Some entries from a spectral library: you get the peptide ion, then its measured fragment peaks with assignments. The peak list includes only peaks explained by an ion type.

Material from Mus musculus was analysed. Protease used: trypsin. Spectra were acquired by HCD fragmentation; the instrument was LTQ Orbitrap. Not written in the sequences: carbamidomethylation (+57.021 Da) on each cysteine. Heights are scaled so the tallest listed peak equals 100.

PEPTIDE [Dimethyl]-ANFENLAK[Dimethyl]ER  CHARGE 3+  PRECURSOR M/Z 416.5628
120.081 44 immonium F
158.092 17 y1-NH3
175.119 100 y1
234.123 36 int(NF-CO)
262.118 9 int(NF)
304.160 10 y2
517.784 14 y8++
531.326 18 y4
574.807 12 y9++
644.409 16 y5
741.429 11 y6-NH3
758.449 25 y6
870.464 12 y7-NH3
887.496 34 y7
Estimated probability: 0.90

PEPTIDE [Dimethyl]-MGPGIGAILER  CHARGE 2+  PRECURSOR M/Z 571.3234
132.084 64 a1
158.090 2 y1-NH3
175.119 11 y1
212.102 1 int(GPG)
217.099 3 b2
287.139 2 y2-NH3
371.174 2 b4
417.246 1 y3
463.274 1 y9++
658.390 7 y6
828.501 5 y8
925.549 9 y9
964.560 3 y10-H2O
965.547 6 y10-NH3
982.568 100 y10
Estimated probability: 0.90

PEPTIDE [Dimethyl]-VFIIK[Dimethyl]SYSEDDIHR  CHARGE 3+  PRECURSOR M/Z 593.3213
110.071 28 immonium H
120.080 18 immonium F
136.075 11 immonium Y
175.119 100 y1
233.164 22 int(FI-CO)
261.160 16 int(FI)
425.261 26 y3
530.369 15 int(FIIK[Dimethyl])
540.288 25 y4
639.307 10 y10++
639.805 11 y10++ isotope
695.860 21 y11++
817.428 12 y13-NH3++
825.933 64 y13++
826.428 72 y13++ isotope
1121.496 34 y9
1277.613 10 y10
Estimated probability: 0.90

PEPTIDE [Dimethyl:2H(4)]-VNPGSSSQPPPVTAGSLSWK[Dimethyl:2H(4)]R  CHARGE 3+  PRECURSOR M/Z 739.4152
155.081 7 int(PG)
175.119 18 y1
195.112 6 int(PP)
212.103 10 int(NP)
242.114 9 int(PGS)
246.176 18 b2
294.180 6 int(PPV)
329.144 7 int(PGSS)
544.238 16 int(PGSSSQ)
608.379 7 y4
617.367 20 y11++
643.331 7 b7-H2O
665.894 55 y12++
714.419 31 y13++
771.393 6 b8-H2O
789.410 10 b8
865.523 19 y7
936.557 18 y8
1020.578 6 y9-NH3
1037.605 36 y9
1136.681 12 y10
1233.726 61 y11
1313.760 9 y12-NH3
1330.781 61 y12
1410.814 10 y13-NH3
1427.833 100 y13
Estimated probability: 0.90